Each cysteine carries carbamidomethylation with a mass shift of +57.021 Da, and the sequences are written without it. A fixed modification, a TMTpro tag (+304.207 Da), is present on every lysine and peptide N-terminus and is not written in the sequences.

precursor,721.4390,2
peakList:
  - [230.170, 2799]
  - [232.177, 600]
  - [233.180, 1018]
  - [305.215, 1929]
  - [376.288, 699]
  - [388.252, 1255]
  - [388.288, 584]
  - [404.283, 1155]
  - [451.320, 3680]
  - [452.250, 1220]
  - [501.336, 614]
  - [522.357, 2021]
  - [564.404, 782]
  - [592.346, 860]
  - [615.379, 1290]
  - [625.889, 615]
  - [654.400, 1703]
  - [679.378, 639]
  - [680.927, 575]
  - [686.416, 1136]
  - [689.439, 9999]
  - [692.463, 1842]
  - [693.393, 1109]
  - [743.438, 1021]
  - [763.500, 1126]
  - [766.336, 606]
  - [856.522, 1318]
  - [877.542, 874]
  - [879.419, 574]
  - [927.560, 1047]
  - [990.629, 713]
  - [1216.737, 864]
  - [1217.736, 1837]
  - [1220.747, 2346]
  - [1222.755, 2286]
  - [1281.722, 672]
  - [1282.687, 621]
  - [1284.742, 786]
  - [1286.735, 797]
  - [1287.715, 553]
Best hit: M(+15.99)GIQGLAK (confidence 98%)
Elemental formula: C51[13C]14H114N12[15N]4O17S
Mass error: +1.0 ppm
Explained intensity: 46%
Order not shown by the fragments: G2-Q4, G5-L6
Assigned peaks:
y1+	451.320
y2+	522.357
y4+	692.463
y7+	990.629
b1+	452.250
b4-CH4SO+	686.416
b5-CH4SO+	743.438
b6-CH4SO+	856.522
b7-CH4SO+	927.560
p-CH4SO++	689.439
whole tag	305.215

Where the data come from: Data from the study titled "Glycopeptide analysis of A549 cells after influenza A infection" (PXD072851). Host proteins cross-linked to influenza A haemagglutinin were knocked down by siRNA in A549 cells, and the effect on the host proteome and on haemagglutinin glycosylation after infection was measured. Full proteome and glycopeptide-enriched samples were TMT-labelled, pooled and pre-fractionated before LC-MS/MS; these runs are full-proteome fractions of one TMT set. Conditions of this sample: organism: Homo sapiens; influenza A virus; strain: A549; material: cells; fraction: F14. The proteins had been digested by trypsin. MS2 fragmentation method: HCD.